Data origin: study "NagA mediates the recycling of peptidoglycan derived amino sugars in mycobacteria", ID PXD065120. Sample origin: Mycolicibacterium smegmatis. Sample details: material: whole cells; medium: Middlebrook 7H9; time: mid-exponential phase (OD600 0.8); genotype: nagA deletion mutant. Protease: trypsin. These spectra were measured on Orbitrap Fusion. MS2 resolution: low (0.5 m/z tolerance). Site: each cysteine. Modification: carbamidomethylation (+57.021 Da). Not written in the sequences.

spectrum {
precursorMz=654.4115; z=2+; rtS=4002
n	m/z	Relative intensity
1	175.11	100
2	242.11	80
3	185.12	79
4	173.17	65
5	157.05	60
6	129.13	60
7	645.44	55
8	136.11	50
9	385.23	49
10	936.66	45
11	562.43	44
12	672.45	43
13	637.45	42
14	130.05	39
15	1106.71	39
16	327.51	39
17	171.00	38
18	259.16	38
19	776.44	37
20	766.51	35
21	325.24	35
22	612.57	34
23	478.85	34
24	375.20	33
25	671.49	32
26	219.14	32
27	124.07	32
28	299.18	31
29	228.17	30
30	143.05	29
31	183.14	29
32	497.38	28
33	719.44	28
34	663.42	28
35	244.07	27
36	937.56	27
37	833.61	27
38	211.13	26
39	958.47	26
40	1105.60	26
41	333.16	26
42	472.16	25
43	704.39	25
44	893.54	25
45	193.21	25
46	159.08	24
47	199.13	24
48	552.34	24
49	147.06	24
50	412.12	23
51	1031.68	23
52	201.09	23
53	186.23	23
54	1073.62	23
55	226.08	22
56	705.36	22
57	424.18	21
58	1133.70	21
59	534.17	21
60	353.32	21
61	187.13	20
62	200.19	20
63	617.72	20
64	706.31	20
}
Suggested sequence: ALGLGLEIRPLR
Assignment confidence: 90%
Could also be: none in contention
Modified residues: none | Chemical formula: C59H106N18O15 | Precursor mass error: -0.0 ppm | Intensity explained: 27% | Protein: Porphobilinogen deaminase (hemC, A0QR18) | Position in protein: 137-148 | Neutral mass: 1306.808 Da | Residues the ladder does not order: A1-L2, L4-G5, L6-R9, P10-L11
Ion assignments:
175.11 → y1
385.23 → y3
534.17 → y9^2+
562.43 → y10^2+
185.12 → b2
242.11 → b3
412.12 → b5
1133.70 → b11
497.38 → a6
157.05 → a2 or y1-H2O
1105.60 → y10-H2O or a11
645.44 → parent-H2O^2+